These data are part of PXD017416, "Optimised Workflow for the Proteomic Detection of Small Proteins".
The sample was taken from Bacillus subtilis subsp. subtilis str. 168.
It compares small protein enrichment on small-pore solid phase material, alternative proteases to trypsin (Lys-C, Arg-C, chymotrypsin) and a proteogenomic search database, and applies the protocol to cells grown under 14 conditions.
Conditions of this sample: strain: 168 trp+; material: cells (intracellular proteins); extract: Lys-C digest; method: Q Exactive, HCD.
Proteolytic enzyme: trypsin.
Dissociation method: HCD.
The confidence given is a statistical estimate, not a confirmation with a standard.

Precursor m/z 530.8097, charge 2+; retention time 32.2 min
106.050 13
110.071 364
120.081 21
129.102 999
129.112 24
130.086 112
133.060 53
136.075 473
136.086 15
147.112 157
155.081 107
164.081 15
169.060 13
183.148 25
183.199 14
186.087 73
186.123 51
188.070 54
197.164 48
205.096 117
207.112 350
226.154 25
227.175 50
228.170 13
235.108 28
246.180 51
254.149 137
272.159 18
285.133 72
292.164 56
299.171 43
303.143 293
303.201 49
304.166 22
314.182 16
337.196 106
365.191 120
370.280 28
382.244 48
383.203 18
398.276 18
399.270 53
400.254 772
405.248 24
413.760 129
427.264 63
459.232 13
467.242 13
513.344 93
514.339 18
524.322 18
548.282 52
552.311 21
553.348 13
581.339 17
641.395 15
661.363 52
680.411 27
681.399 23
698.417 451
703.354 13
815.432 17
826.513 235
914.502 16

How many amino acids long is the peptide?
A total of 10 residues.

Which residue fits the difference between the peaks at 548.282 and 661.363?
The observed gap, 113.081, agrees with the residue mass of leucine or isoleucine (L/I), 113.084.

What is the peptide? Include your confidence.
AYKGQIPGVK (confidence 99%)

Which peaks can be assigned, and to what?
129.102: y1-18; 400.254: y4; 136.075: Imm-Y; 698.417: y7; 207.112: a2; 826.513: y8; 147.112: y1; 254.149: internal-PGV; 413.760: y8^2+; 130.086: y1-17; 155.081: internal-PG; 513.344: y5; 186.087: internal-GQ; 427.264: internal-KGQI; 292.164: internal-YK; 661.363: b6; 548.282: b5; 186.123: internal-KG; 246.180: y2; 303.201: y3; 382.244: y4-18; 299.171: internal-GQI; 235.108: b2; 405.248: y8-17^2+; 681.399: y7-17; 815.432: b8; 314.182: internal-KGQ; 914.502: b9; 641.395: y6; 228.170: y2-18

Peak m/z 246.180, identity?
Ion: y2. m/z: 246.180. Corresponds to the last 2 residues (VK), charge 1+.

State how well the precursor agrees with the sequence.
The theoretical m/z is 530.8111, which gives an error of -2.7 ppm.

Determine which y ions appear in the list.
y1, y2, y3, y4, y5, y6, y7 and y8.